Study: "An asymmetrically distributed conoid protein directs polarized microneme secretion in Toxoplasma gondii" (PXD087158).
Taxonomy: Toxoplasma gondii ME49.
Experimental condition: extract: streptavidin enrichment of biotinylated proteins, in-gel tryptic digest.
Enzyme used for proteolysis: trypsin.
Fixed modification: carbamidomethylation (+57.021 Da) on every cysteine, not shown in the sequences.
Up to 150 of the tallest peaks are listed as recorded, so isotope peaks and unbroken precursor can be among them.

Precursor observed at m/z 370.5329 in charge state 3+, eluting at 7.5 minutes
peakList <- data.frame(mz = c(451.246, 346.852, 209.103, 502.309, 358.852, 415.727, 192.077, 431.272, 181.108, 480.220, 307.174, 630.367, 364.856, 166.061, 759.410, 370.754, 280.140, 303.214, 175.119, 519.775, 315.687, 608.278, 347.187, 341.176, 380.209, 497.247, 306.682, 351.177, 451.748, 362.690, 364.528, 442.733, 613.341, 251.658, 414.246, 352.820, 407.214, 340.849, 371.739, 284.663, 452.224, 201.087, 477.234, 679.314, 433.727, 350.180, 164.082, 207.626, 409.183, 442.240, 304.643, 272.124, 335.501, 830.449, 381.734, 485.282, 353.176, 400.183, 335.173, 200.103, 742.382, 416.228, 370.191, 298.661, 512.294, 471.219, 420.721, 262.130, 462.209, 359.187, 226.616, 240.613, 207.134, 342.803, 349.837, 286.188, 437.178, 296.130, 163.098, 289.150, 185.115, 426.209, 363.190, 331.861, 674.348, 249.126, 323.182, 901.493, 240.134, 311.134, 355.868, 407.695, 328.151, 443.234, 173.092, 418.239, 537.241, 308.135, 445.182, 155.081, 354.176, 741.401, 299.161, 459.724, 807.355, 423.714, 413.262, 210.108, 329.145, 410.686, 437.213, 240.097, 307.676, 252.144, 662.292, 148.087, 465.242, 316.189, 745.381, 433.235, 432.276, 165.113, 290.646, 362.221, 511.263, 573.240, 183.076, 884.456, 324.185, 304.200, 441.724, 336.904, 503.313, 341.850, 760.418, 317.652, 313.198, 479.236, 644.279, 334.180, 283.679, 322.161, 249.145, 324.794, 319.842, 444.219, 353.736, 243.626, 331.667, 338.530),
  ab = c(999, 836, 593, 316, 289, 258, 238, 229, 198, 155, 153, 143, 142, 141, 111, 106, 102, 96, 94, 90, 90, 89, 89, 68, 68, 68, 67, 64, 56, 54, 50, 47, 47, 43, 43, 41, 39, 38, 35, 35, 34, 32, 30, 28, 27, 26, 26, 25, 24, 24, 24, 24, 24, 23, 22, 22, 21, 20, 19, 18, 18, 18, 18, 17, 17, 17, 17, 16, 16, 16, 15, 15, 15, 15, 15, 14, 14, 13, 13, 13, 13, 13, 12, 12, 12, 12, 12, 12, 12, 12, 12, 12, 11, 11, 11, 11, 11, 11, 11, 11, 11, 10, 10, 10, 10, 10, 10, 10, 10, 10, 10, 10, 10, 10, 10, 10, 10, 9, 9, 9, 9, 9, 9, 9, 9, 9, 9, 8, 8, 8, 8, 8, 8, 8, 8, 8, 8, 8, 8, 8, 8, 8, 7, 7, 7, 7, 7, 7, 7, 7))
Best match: AHAAEQAQKR
Est. probability: 0.99
Formula: C45H76N18O15 | Monoisotopic mass: 1108.5738 Da | Mass error: +2.8 ppm | Taxon: Toxoplasma gondii | Precursor neutral mass: 1108.577 Da | Order taken from the database: none
Peak assignments:
173.092 → int AE-CO
175.119 → y1
181.108 → a2
183.076 → int AE-H2O
200.103 → int QA
201.087 → int AE
207.626 → y3-NH3^2+
209.103 → b2
210.108 → b2 M+1
240.613 → b5^2+
251.658 → y4^2+
252.144 → a3
262.130 → b3-H2O
272.124 → int AAE
280.140 → b3
286.188 → y2-NH3
296.130 → b6-NH3^2+
303.214 → y2
304.643 → b6^2+
307.174 → y5-NH3^2+
307.676 → y5-NH3^2+ M+1
311.134 → int AEQ-H2O
315.687 → y5^2+
316.189 → y5^2+ M+1
323.182 → a4
329.145 → int AEQ
346.852 → y9^3+
347.187 → y9^3+ M+1
351.177 → b4
364.528 → prec-H2O^3+
364.856 → prec-NH3^3+
380.209 → y6^2+
400.183 → int AAEQ
407.214 → y7-NH3^2+
409.183 → int HAAE
413.262 → y3-H2O
414.246 → y3-NH3
415.727 → y7^2+
416.228 → y7^2+ M+1
431.272 → y3
432.276 → y3 M+1
442.240 → y8-H2O^2+
442.733 → y8-NH3^2+
443.234 → y8-NH3^2+ M+1
451.246 → y8^2+
451.748 → y8^2+ M+1
452.224 → a5
459.724 → b9-NH3^2+
462.209 → b5-H2O
480.220 → b5
485.282 → y4-NH3
502.309 → y4
503.313 → y4 M+1
511.263 → y9-NH3^2+
519.775 → y9^2+
608.278 → b6
613.341 → y5-NH3
630.367 → y5
662.292 → b7-NH3
679.314 → b7
741.401 → y6-H2O
742.382 → y6-NH3
759.410 → y6
760.418 → y6 M+1
830.449 → y7
884.456 → y8-NH3